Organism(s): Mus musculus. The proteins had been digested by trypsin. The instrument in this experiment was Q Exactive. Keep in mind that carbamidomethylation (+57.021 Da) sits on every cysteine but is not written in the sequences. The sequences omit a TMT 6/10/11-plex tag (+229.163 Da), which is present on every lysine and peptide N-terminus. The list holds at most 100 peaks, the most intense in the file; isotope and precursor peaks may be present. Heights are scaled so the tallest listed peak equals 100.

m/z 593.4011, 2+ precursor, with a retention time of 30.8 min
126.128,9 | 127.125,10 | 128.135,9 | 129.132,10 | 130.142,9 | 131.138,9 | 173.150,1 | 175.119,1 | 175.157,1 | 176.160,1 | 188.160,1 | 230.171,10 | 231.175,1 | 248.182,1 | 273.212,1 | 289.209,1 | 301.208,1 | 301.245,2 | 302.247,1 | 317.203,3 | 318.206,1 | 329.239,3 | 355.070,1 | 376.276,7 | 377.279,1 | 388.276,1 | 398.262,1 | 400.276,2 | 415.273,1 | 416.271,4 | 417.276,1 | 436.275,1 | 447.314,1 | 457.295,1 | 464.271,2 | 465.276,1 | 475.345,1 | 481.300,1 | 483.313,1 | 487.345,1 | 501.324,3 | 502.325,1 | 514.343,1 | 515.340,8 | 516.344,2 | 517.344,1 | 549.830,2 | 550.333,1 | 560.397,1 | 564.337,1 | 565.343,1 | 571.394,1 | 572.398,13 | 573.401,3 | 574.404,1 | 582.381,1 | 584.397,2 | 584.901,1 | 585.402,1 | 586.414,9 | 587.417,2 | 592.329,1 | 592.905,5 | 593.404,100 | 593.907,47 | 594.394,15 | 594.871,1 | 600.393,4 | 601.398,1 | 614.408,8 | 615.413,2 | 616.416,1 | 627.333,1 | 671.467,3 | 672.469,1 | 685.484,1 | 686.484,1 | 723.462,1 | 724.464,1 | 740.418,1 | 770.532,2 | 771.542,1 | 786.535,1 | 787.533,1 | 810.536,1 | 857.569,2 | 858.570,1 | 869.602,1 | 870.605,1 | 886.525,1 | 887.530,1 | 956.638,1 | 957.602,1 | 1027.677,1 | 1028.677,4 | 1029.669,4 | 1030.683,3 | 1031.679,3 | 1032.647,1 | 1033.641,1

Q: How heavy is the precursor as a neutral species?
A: 1184.788 Da. Working: subtract the proton mass 1.00728 from the m/z, then multiply by 2.

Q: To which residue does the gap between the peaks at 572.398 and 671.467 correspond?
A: Observed difference: 99.069. Matching residue: valine (V). Residue mass: 99.068.

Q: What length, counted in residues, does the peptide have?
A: 7 amino acid residues.

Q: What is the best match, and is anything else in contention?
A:
#1 SVVVPVK, strong, 95%

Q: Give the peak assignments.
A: 126.128 reporter ion; 127.125 reporter ion; 128.135 reporter ion; 129.132 reporter ion; 130.142 reporter ion; 131.138 reporter ion; 230.171 whole tag; 231.175 whole tag isotope; 289.209 a1+; 317.203 b1+; 318.206 b1+ isotope; 376.276 y1+; 377.279 y1+ isotope; 388.276 a2+; 398.262 b2-H2O+; 416.271 b2+; 417.276 b2+ isotope; 475.345 y2+; 487.345 a3+; 515.340 b3+; 516.344 b3+ isotope; 517.344 b3+ 2nd isotope; 572.398 y3+; 573.401 y3+ isotope; 574.404 y3+ 2nd isotope; 584.397 precursor-H2O++; 584.901 precursor-H2O++ isotope; 585.402 precursor-H2O++ 2nd isotope; 586.414 a4+; 587.417 a4+ isotope; 593.404 precursor++; 593.907 precursor++ isotope; 614.408 b4+; 615.413 b4+ isotope; 616.416 b4+ 2nd isotope; 671.467 y4+; 672.469 y4+ isotope; 770.532 y5+; 771.542 y5+ isotope; 810.536 b6+; 869.602 y6+; 870.605 y6+ isotope

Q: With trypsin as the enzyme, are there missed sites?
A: The peptide contains none.